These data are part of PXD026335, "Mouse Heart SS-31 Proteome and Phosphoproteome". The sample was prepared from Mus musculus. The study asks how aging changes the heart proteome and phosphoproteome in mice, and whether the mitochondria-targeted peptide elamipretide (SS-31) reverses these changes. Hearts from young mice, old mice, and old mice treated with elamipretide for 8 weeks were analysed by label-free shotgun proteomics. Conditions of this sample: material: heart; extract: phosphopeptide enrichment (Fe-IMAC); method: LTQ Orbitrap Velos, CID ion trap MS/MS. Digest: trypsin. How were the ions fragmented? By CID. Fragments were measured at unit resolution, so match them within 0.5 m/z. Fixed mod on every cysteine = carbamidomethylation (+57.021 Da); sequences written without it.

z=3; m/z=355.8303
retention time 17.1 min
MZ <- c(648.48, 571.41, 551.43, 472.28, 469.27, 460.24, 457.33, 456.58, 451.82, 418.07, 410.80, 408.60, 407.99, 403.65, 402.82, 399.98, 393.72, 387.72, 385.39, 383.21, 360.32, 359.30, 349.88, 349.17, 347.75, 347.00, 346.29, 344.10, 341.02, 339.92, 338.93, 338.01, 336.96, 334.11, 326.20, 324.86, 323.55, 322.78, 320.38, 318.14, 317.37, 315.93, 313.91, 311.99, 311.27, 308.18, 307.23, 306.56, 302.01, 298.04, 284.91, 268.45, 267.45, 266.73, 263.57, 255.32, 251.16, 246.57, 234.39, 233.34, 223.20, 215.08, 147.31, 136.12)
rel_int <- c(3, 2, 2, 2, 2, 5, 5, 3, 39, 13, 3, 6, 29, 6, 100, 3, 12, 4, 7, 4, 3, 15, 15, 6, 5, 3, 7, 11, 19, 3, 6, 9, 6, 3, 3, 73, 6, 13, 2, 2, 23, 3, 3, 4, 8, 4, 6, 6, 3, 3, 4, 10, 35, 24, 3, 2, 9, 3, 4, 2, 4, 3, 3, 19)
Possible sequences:
1. YSS[Phospho]PPAHVK | 99%
Mods: phosphorylation on S3; Mass error: -0.1 ppm; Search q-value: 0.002; Protein match: Titin (Ttn, A2ASS6); Taxon: Mus musculus
Ions assigned: 383.21 [y(3)]; 551.43 [y(5)]; 648.48 [y(6)]; 324.86 [y(6)++]; 451.82 [y(8)++]; 251.16 [b(2)]; 418.07 [b(3)]; 359.30 [y(7)-H3PO4++]; 402.82 [y(8)-H3PO4++]; 349.88 [prec-H2O+++]; 136.12 [imm(Y)]